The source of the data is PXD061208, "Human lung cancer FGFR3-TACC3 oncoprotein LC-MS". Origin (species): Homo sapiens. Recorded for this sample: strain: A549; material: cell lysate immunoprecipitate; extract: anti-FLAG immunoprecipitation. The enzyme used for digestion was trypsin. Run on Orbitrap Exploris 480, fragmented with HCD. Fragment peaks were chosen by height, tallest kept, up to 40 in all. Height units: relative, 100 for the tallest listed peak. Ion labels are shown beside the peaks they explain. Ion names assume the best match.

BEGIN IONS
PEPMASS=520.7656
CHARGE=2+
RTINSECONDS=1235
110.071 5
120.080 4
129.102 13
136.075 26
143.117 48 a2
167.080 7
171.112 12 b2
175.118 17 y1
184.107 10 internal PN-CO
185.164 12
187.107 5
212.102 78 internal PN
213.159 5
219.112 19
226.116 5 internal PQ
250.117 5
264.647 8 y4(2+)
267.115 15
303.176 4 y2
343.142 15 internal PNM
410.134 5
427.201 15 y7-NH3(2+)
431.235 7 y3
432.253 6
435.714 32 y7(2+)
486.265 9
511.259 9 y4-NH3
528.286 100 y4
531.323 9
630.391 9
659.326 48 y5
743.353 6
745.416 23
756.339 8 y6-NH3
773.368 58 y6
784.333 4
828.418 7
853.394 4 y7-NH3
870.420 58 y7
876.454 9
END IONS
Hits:
1. AVPNMPQQR (high, 99%)
PTMs: none; Theoretical neutral mass: 1039.5233 Da; Precursor error: -6.4 ppm; Intensity explained: 73%; Bonds covered: 7 of 8; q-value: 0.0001; Species: Homo sapiens; Order not fixed by the main ion series: A1-V2